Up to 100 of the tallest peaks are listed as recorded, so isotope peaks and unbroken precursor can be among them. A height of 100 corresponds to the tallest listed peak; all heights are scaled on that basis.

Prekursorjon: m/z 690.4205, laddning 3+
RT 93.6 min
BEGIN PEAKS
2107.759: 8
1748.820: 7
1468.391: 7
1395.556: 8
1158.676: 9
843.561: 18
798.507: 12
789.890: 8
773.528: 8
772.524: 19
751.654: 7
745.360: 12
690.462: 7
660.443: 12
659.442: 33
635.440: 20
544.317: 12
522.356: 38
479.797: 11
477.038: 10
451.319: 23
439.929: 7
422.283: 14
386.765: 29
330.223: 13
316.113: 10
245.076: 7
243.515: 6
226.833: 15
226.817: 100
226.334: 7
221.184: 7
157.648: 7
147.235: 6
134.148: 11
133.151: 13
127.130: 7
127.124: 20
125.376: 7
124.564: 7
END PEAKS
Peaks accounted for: 451.319 y1 +K[TMTpro], 522.356 y2 +A, 635.440 y3 +I, 798.507 y4 +Y, 659.442 b3 +[TMTpro]-LIQ, 772.524 b4 +I, 843.561 b5 +A, 1158.676 b8 +DEA, 316.113 internal-ADE, 127.124 reporter, 127.130 reporter, 133.151 reporter, 134.148 reporter, 660.443 b3 M+1, 773.528 b4 M+1
Assignment: [TMTpro]-LIQIADEALYIAK[TMTpro]
Est. probability: 99%
Molecular formula: C84[13C]14H163N17[15N]4O26
Calculated mass: 2068.2429 Da
Precursor mass error: -1.6 ppm
Matched intensity: 44%
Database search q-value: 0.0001

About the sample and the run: Enzymatic digestion was performed using trypsin. The instrument was Orbitrap Fusion Lumos.